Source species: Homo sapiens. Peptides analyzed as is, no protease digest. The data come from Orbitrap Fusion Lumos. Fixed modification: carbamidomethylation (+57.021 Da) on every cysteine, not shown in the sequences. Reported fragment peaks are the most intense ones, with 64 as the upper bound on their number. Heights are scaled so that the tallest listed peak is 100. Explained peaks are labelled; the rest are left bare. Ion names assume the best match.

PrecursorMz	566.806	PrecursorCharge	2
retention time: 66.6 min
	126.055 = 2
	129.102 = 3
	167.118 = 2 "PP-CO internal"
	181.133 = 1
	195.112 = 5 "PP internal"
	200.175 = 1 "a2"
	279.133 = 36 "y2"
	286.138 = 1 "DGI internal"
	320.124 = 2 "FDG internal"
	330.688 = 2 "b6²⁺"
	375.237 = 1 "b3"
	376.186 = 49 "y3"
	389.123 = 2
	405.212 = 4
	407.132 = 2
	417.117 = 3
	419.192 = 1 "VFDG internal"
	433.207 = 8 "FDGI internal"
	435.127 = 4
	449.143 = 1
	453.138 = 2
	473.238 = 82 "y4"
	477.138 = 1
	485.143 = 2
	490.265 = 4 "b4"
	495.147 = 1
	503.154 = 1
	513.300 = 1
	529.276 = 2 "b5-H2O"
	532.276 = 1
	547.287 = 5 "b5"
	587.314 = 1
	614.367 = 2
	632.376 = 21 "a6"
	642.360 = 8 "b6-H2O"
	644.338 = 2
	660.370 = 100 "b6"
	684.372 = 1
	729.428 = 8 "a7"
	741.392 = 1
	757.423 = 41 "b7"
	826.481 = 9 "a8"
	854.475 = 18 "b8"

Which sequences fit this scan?
KVFDGIPPPY - 99%

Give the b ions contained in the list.
b3, b4, b5, b6, b7 and b8.

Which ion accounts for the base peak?
At m/z 660.370: b6, corresponding to the first 6 residues (KVFDGI), charge 1+.